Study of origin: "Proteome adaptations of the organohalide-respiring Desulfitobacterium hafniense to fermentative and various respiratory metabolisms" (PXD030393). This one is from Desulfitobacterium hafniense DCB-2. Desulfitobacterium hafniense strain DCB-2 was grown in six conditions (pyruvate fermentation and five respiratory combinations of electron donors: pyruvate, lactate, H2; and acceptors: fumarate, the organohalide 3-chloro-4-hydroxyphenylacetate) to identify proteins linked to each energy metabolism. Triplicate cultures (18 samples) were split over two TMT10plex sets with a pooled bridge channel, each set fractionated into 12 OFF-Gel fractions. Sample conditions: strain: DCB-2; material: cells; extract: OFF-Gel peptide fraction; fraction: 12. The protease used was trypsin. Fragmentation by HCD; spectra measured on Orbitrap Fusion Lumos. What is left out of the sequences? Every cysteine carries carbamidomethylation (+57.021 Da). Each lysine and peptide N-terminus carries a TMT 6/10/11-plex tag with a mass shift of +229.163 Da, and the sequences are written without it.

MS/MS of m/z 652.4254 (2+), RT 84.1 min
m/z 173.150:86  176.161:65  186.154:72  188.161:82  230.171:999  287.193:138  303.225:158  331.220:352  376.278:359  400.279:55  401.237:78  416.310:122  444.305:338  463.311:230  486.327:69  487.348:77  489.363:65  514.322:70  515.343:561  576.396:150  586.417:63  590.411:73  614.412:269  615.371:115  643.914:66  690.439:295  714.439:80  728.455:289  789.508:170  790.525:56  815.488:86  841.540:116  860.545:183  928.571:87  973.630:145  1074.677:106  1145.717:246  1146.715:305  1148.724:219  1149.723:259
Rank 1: TLAVNLSK, 0.99
Precursor error: +6.6 ppm; Matched intensity: 68%; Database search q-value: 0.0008; Protein: Aspartate ammonia-lyase (Dhaf_4355, B8FVF8); Location: 279-286; Protein's organism: Desulfitobacterium hafniense; Precursor neutral mass: 1302.836 Da
Interpreted peaks: tag ion at 230.17; a1 at 303.23; b1 at 331.22; y1 at 376.28; a2 at 416.31; b2 at 444.31; y2 at 463.31; a3 at 487.35; b3 at 515.34; y3 at 576.40; a4 at 586.42; b4 at 614.41; prec-NH3^2 at 643.91; y4 at 690.44; b5 at 728.46; y5 at 789.51; b6 at 841.54; y6 at 860.55; b7 at 928.57; y7 at 973.63